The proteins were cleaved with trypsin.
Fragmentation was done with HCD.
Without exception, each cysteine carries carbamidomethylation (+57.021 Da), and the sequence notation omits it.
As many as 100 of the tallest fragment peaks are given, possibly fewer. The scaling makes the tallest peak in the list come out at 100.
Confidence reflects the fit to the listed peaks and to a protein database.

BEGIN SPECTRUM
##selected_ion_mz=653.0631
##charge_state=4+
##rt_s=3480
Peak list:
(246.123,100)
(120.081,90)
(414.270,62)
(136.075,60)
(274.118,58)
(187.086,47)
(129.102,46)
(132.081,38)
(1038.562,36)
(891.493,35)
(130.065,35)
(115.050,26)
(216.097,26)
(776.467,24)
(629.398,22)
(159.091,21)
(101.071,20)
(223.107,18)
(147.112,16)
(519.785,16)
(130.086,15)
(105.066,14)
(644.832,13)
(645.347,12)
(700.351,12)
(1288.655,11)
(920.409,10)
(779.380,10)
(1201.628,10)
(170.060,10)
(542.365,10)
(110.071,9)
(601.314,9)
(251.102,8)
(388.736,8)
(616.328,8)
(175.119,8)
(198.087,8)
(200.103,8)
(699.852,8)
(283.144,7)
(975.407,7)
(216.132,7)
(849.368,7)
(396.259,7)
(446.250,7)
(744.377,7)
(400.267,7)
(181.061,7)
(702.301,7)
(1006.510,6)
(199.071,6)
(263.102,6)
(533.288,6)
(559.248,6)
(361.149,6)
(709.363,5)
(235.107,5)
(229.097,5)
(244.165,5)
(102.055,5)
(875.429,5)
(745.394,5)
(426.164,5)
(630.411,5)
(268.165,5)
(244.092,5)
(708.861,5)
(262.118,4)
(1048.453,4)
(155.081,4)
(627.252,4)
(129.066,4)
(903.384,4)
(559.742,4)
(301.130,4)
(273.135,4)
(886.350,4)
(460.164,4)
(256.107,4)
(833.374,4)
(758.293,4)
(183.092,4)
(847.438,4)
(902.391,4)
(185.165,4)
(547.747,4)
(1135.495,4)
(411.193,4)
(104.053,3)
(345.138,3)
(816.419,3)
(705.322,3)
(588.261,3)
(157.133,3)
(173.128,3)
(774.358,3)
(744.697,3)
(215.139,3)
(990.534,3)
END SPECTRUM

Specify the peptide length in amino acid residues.
22 residues.

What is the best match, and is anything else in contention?
SWSQEDKNFAQSYFDFSKPGIK - 0.99

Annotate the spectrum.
[(101.071, "immonium Q"), (102.055, "immonium E"), (120.081, "immonium F"), (129.102, "y1-H2O"), (130.086, "y1-NH3"), (136.075, "immonium Y"), (147.112, "y1"), (155.081, "int. PG"), (159.091, "immonium W"), (198.087, "int. SQ-H2O"), (200.103, "int. AQ"), (216.097, "int. SQ"), (223.107, "int. SY-CO"), (235.107, "int. FS"), (246.123, "a2"), (251.102, "int. SY"), (256.107, "b2-H2O"), (262.118, "int. NF"), (263.102, "int. FD"), (268.165, "int. PGI"), (274.118, "b2"), (345.138, "int. SQE"), (361.149, "b3"), (388.736, "y7^2"), (396.259, "y4-H2O"), (414.270, "y4"), (426.164, "int. YFD"), (446.250, "y8^2"), (460.164, "int. SQED"), (519.785, "y9^2"), (542.365, "y5"), (588.261, "b10-H2O^2"), (601.314, "y10^2"), (629.398, "y6"), (644.832, "y11^2"), (699.852, "y12-H2O^2"), (700.351, "y12-NH3^2"), (708.861, "y12^2"), (709.363, "y12^2 M+1"), (744.377, "y13^2"), (776.467, "y7"), (779.380, "y20^3"), (891.493, "y8"), (975.407, "b8"), (1038.562, "y9"), (1201.628, "y10"), (1288.655, "y11")]

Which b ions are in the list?
b2, b3 and b8.

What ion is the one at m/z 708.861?
That peak, m/z 708.861, is y12^2: the last 12 residues (QSYFDFSKPGIK), charge 2+.

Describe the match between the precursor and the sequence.
The mass error is 0.0 ppm, as the calculated m/z is 653.0631.

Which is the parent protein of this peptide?
Spermatogenesis-associated protein 32 (SPATA32, Q96LK8), residues 309 to 330.